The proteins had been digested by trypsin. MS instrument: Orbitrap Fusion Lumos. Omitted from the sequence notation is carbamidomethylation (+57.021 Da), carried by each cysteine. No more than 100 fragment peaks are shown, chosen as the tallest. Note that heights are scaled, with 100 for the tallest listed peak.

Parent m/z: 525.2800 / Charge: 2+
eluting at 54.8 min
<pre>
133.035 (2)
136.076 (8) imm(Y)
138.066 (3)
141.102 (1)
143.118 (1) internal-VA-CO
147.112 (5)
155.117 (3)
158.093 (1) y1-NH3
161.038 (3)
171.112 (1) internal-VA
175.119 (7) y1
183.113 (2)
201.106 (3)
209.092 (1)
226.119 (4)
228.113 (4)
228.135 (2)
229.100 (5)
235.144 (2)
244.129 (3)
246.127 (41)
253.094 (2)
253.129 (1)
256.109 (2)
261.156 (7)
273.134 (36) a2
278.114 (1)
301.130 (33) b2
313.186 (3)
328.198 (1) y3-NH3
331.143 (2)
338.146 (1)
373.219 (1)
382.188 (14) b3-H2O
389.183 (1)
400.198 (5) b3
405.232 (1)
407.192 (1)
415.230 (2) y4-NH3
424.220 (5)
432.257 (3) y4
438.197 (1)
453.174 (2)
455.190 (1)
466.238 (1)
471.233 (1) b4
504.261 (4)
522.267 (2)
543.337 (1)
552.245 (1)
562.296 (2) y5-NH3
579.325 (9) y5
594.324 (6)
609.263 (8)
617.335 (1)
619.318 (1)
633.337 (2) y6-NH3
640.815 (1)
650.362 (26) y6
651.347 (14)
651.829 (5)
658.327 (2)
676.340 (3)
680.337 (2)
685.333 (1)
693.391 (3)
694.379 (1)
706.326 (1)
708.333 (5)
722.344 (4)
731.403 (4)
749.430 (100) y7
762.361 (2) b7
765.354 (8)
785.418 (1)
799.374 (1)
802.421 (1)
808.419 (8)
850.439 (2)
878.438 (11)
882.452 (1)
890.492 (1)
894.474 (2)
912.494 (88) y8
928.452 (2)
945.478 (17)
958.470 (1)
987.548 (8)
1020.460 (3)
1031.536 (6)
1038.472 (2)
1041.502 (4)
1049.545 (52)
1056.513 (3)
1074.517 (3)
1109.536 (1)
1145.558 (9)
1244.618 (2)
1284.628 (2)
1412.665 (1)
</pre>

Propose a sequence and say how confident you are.
HYVAFSGLR
Assignment confidence: 0.99
Likely also present: CIGVAEHDVGIYNK [z=3] - 147.11 (y1) | 261.16 (y2) | 331.14 (b3) | 424.22 (y3) | 594.32 (y5) | 693.39 (y6) | 808.42 (y7) | 945.48 (y8) | 1038.47 (b10) | 1074.52 (y9) | 1145.56 (y10)